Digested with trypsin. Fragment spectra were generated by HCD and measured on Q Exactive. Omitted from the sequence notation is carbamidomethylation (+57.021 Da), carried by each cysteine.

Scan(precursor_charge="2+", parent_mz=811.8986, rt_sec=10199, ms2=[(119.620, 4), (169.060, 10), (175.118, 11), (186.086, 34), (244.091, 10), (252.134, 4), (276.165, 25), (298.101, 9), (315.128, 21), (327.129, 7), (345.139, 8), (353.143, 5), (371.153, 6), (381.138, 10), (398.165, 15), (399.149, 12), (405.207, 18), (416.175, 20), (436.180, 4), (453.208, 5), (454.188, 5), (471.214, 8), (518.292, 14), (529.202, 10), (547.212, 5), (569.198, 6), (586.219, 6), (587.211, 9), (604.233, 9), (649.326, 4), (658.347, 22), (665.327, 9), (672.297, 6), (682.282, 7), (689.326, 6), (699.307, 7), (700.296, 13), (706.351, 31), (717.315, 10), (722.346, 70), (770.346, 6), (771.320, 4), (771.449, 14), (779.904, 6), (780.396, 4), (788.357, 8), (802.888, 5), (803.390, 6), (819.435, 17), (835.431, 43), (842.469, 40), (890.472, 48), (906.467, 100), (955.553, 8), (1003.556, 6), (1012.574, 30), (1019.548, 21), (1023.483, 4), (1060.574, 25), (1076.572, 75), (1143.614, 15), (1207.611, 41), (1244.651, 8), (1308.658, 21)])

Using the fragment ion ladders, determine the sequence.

At charge 2+, a precursor m/z of 811.8986 gives a neutral mass of 1621.783 Da.

y series (read from the C-terminus; start 19.018, water plus a proton):
y1 175.118: +156.100 = R
y2 276.165: +101.047 = T
y3 405.207: +129.042 = E
y4 518.292: +113.085 = L/I
y5 665.327: +147.035 = M(+15.99)
y6 722.346: +57.019 = G
y7 835.431: +113.085 = L/I
y8 906.467: +71.036 = A
y9 1019.548: +113.081 = L/I
y10 1076.572: +57.024 = G
y11 1207.611: +131.039 = M
y12 1308.658: +101.047 = T
Remaining mass between the last y ion and MH+: 314.13 = tentatively Q + W, order unknown

b series read N-terminus first; origin at a proton (1.007):
b2 186.086: +185.079 = tentatively A + N, or G + Q, order unknown
b3 315.128: +129.042 = E
b4 416.175: +101.047 = T
b5 547.212: +131.037 = M
b6 604.233: +57.021 = G
b7 717.315: +113.082 = L/I
b8 788.357: +71.042 = A

So far the sequence reads <gap 185.079>ETMGLALGM(+15.99)LETR, with masses in place of the unread parts. Leu and Ile weigh the same, so both are written L.

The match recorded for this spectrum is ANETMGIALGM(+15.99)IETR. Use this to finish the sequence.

185.079: AN, 185.080 by calculation
Total: 1621.780 Da calculated, 1621.783 Da from the precursor.

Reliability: 0.99
Ion assignments: b2-NH3 169.060 | y1 175.118 | b2 186.086 | internal-NE 244.091 | y2 276.165 | b3-NH3 298.101 | b3 315.128 | internal-NET-H2O 327.129 | internal-NET 345.139 | b4-H2O 398.165 | b4-NH3 399.149 | y3 405.207 | b4 416.175 | y4 518.292 | b5-H2O 529.202 | b5 547.212 | b6-NH3 587.211 | b6 604.233 | y6-CH4SO 658.347 | y5 665.327 | a7 689.326 | b7-H2O 699.307 | b7-NH3 700.296 | b7 717.315 | y6 722.346 | b8-H2O 770.346 | b8 788.357 | precursor-H2O 2+ 802.888 | precursor-H2O 2+ isotope 803.390 | y7 835.431 | y8-CH4SO 842.469 | y8 906.467 | y9-CH4SO 955.553 | y10-CH4SO 1012.574 | y9 1019.548 | y10 1076.572 | y11-CH4SO 1143.614 | y11 1207.611 | y12 1308.658